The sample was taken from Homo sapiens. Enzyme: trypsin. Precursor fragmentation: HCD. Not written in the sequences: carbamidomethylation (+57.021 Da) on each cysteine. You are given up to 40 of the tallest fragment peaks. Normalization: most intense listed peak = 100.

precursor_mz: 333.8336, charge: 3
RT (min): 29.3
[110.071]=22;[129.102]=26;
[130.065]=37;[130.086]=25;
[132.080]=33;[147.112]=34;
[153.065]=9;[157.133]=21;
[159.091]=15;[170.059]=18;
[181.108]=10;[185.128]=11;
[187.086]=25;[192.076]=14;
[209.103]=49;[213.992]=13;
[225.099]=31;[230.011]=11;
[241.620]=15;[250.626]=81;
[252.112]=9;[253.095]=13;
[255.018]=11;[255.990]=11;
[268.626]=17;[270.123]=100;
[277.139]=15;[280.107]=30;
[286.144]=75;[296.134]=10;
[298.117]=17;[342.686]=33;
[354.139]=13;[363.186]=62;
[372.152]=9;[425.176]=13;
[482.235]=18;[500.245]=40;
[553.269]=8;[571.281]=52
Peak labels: 147.112 is y1, 363.186 is y3, 250.626 is y4 2+, 571.281 is y5, 286.144 is y5 2+, 342.686 is y6 2+, 500.245 is b4, 129.102 is y1-H2O, 130.086 is y1-NH3, 241.620 is y4-H2O 2+, 553.269 is y5-H2O, 277.139 is y5-H2O 2+, 298.117 is b2-H2O, 482.235 is b4-H2O, 157.133 is internal-IA-CO, 181.108 is internal-AH-CO, 185.128 is internal-IA, 209.103 is internal-AH, 225.099 is internal-HS, 296.134 is internal-AHS, 354.139 is internal-HSE, 425.176 is internal-AHSE, 110.071 is imm H, 159.091 is imm W
First choice: EWIAHSEK, probability 0.99
Modified residues: none; Chemical formula: C45H66N12O14; Monoisotopic mass: 998.4821 Da; Precursor error: -3.2 ppm; Intensity explained: 66%; Cleavages seen: 5 of 7; Protein's organism: Homo sapiens; Precursor neutral mass: 998.479 Da; Stretches of unproven order: E1-W2, S6-E7